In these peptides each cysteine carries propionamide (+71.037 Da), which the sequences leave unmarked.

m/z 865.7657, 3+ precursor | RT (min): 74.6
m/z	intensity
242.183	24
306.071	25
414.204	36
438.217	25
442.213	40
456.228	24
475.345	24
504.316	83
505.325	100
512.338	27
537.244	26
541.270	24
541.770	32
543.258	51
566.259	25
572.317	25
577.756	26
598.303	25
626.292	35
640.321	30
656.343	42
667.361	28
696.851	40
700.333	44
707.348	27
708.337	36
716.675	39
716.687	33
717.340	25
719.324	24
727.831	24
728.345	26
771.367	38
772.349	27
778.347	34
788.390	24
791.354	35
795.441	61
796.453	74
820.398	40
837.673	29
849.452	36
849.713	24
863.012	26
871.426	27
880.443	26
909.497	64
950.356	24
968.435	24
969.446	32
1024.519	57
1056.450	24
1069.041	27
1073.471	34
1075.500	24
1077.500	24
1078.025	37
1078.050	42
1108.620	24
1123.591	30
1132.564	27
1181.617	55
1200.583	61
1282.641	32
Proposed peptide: PTGWTLDQCIQTGVDNPGHPFIK
Estimated confidence: strong, 90%
Alternative assignments: -
Mods: only the fixed ones
Precursor error: +6.4 ppm
Cleavages seen: 10 of 22
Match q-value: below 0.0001
Protein match: Creatine kinase U-type, mitochondrial (CKMT1A, P12532)
Location: 81-103
Species: Homo sapiens
Observed mass: 2594.275 Da
Peptide ends: one end was not made by the enzyme
What each peak is:
242.183	24	n/a
306.071	25	n/a
414.204	36	n/a
438.217	25	n/a
442.213	40	b4
456.228	24	n/a
475.345	24	n/a
504.316	83	y4
505.325	100	n/a
512.338	27	n/a
537.244	26	n/a
541.270	24	n/a
541.770	32	n/a
543.258	51	b5
566.259	25	n/a
572.317	25	n/a
577.756	26	n/a
598.303	25	n/a
626.292	35	n/a
640.321	30	n/a
656.343	42	b6
667.361	28	n/a
696.851	40	y13-NH3++
700.333	44	n/a
707.348	27	n/a
708.337	36	n/a
716.675	39	n/a
716.687	33	n/a
717.340	25	n/a
719.324	24	n/a
727.831	24	n/a
728.345	26	n/a
771.367	38	b7
772.349	27	n/a
778.347	34	n/a
788.390	24	n/a
791.354	35	n/a
795.441	61	y7
796.453	74	n/a
820.398	40	n/a
837.673	29	n/a
849.452	36	n/a
849.713	24	n/a
863.012	26	n/a
871.426	27	n/a
880.443	26	n/a
909.497	64	y8
950.356	24	n/a
968.435	24	n/a
969.446	32	n/a
1024.519	57	y9
1056.450	24	b9-NH3
1069.041	27	y19-NH3++
1073.471	34	b9
1075.500	24	n/a
1077.500	24	n/a
1078.025	37	n/a
1078.050	42	n/a
1108.620	24	n/a
1123.591	30	y10
1132.564	27	n/a
1181.617	55	n/a
1200.583	61	n/a
1282.641	32	n/a

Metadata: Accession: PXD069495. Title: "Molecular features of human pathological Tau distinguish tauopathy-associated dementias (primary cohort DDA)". Source species: Homo sapiens. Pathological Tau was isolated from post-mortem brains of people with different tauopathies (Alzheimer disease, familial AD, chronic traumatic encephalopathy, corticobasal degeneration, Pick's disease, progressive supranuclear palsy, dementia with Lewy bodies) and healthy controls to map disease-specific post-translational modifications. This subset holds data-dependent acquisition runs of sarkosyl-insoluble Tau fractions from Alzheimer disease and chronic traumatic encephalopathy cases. Sample details: material: cerebral cortex; clinical group: chronic traumatic encephalopathy; extract: sarkosyl-insoluble fraction. The digesting enzyme was trypsin. Which instrument? timsTOF Pro.